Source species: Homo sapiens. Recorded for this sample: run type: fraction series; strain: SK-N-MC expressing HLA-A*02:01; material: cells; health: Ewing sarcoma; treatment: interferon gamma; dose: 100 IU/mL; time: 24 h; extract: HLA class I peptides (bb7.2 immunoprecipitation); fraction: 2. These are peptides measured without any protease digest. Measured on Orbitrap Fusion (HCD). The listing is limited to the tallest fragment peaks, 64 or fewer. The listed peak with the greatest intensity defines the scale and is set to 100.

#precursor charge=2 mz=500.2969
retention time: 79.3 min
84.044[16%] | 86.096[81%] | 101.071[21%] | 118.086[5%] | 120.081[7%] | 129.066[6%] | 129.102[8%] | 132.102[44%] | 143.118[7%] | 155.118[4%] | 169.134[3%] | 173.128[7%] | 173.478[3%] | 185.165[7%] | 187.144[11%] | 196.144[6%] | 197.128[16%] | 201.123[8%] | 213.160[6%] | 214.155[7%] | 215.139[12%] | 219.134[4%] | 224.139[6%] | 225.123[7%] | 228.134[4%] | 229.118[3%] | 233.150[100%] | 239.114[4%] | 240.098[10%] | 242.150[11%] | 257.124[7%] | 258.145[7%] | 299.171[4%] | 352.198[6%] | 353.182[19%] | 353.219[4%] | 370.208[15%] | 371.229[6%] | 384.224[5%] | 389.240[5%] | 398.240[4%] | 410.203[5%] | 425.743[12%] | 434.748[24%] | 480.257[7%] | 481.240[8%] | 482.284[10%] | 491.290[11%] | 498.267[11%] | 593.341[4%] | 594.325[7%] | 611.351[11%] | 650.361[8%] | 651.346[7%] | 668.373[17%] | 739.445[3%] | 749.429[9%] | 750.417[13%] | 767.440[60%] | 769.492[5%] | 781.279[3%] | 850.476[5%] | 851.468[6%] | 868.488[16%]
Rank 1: QLQQLGVTL - high, 99%
Formula: C44H78N12O14
Bonds covered: 7 of 8
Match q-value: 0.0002
From protein: Nucleoporin p54 (NUP54, Q7Z3B4)
Protein positions: 273-281
Taxon: Homo sapiens
Residues the ladder does not order: Q1-L2
Matched peaks: y2 (233.150), immonium L/I (86.096), b7 (767.440), y1 (132.102), a1 (101.071), b3-17 (353.182), b6 (668.373), immonium Q-17 (84.044), b8 (868.488), b3 (370.208), b7-17 (750.417), y2-18 (215.139), b2 (242.150), prec-18^2 (491.290), b5 (611.351), b4 (498.267), b7-18 (749.429), b6-18 (650.361), b4-17 (481.240), int. VT (201.123), b6-17 (651.346), a2 (214.155), int. GVT (258.145), b4-18 (480.257), int. VT-28 (173.128), b2-17 (225.123), int. QQ (257.124), b5-17 (594.325), b3-18 (352.198), y4-18 (371.229), b8-17 (851.468), b2-18 (224.139), b8-18 (850.476), y4 (389.240), int. QLGV (398.240), int. QLG (299.171), b5-18 (593.341), a7 (739.445)